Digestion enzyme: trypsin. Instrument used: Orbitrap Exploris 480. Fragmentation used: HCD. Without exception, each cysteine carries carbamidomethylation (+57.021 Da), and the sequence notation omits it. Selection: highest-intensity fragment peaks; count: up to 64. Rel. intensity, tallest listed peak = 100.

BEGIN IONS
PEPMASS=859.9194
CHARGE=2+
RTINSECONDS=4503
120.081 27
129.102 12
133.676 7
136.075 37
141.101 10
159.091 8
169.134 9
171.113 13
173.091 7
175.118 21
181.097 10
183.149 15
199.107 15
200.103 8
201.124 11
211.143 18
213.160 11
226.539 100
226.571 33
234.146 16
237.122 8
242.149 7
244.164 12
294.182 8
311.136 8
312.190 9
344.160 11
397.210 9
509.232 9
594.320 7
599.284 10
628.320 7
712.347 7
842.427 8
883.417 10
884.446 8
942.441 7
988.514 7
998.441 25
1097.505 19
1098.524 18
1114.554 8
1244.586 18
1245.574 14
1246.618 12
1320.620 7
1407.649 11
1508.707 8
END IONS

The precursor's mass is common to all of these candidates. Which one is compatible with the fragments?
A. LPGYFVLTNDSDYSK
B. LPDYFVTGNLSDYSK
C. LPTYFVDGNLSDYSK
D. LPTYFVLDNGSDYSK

Result: C, LPTYFVDGNLSDYSK.

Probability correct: 99%
Peak labels: 120.08 is imm F | 129.10 is y(1)-18 | 136.08 is imm Y | 183.15 is a(2) | 211.14 is b(2) | 234.15 is y(2) | 294.18 is b(3)-18 | 312.19 is b(3) | 397.21 is y(3) | 712.35 is y(6) | 883.42 is y(8) | 998.44 is y(9) | 1097.51 is y(10) | 1244.59 is y(11) | 1407.65 is y(12) | 1508.71 is y(13)